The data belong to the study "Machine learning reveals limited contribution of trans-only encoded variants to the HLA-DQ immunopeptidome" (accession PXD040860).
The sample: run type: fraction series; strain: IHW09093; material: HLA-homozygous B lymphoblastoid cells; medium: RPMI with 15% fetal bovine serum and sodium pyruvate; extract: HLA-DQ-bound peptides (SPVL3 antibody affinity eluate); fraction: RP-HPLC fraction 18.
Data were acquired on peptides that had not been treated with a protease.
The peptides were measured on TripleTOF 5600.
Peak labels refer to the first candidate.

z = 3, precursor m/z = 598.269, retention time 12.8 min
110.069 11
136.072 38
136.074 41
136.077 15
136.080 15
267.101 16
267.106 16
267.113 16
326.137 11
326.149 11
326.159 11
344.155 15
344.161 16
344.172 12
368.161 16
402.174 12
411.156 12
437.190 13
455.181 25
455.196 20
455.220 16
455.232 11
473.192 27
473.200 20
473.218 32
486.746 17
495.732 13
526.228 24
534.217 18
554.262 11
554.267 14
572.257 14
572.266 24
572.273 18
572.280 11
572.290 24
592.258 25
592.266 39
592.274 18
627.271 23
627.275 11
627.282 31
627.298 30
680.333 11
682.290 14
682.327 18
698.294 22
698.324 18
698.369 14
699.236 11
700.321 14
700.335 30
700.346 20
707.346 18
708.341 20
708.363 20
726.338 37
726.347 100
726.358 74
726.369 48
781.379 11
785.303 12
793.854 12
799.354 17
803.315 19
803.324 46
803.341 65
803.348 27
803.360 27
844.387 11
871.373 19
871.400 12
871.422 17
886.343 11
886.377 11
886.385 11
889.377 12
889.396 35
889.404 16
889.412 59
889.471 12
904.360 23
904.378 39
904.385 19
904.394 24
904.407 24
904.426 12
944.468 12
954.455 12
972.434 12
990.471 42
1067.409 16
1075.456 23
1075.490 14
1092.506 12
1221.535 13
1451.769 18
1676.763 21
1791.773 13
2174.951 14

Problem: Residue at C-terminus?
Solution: S, serine.

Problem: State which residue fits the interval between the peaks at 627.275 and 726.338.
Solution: The gap amounts to 99.063; the matching residue is valine (V) at residue mass 99.068.

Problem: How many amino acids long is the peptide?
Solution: The peptide has 16 residues.

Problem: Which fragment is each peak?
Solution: y_3 +HTS 344.155, y_4 +E 473.200, y_5 +V 572.266, y_6 +Q 700.321, y_7 +C 803.341, y_7 2+ 402.174, y_8 +T 904.385, y_9 +Y 1067.409, y_9 2+ 534.217, b_4 455.220, b_6 +GD 627.275, b_7 +V 726.338, b_8 +Y 889.404, b_9 +T 990.471, b_11 +CQ 1221.535, b_14 2+ +VEH 793.854, b_15 2+ +T 844.387, y_3-H2O 326.149, y_4-H2O 455.181, y_5-H2O 554.262, y_6-H2O 682.327, y_7-H2O 785.303, y_8-H2O 886.377, b_7-H2O 708.341, b_8-H2O 871.400, b_9-H2O 972.434, b_10-H2O 1075.456, precursor-H2O 3+ 592.258, EHT internal 368.161, PQQGD internal 526.228, imm(H) 110.069, imm(Y) 136.077

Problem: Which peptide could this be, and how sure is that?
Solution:
1) TPQQGDVYTCQVEHTS - firm

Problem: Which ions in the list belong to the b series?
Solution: b4, b6, b7, b8, b9, b11, b14 and b15.

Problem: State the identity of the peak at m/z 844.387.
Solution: m/z 844.387 is due to b_15 2+, that is, the first 15 residues (TPQQGDVYTCQVEHT), charge 2+.

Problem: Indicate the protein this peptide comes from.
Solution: HLA class II histocompatibility antigen, DP beta 1 chain (HLA-DPB1, P04440), residues 191 to 206.